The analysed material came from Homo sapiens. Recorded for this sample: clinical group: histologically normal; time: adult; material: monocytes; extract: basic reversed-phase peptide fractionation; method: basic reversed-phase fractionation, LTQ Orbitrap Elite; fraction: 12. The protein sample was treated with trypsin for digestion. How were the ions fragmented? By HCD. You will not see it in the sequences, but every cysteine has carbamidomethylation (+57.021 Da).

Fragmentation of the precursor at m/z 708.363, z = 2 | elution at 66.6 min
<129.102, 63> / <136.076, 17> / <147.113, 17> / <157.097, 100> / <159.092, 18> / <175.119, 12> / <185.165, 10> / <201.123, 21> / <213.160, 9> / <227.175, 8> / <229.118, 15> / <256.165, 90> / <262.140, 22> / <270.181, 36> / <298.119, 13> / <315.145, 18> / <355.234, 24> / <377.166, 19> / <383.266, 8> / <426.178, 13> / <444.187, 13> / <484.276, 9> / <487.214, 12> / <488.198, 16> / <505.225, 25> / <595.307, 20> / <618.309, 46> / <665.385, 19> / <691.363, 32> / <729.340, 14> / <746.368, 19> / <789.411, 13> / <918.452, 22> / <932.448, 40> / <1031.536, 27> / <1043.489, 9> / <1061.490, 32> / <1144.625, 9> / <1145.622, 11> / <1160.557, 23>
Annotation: 147.113 = y1 +K; 262.140 = y2 +D; 377.166 = y3 +D; 505.225 = y4 +Q; 618.309 = y5 +L; 746.368 = y6 +Q; 932.448 = y7 +W; 1061.490 = y8 +E; 1160.557 = y9 +V; 157.097 = b1 +(+43.01)-L; 256.165 = b2 +V; 355.234 = b3 +V; 484.276 = b4 +E; 487.214 = y4-H2O; 488.198 = y4-NH3; 729.340 = y6-NH3; 129.102 = a1; 201.123 = internal-VE-CO; 229.118 = internal-VE; 315.145 = internal-WQ; 426.178 = internal-EWQ-H2O; 444.187 = internal-EWQ; 159.092 = imm. W
Possible peptides:
- (+43.01)-LVVEWQLQDDK [near certain]
Mods: carbamylation on the N-terminus
Calculated monoisotopic mass: 1414.7092 Da
Protein match: NPC intracellular cholesterol transporter 2 (NPC2, P61916)
Protein positions: 124-134
Taxon: Homo sapiens
Observed mass: 1414.711 Da
Order not shown by the fragments: none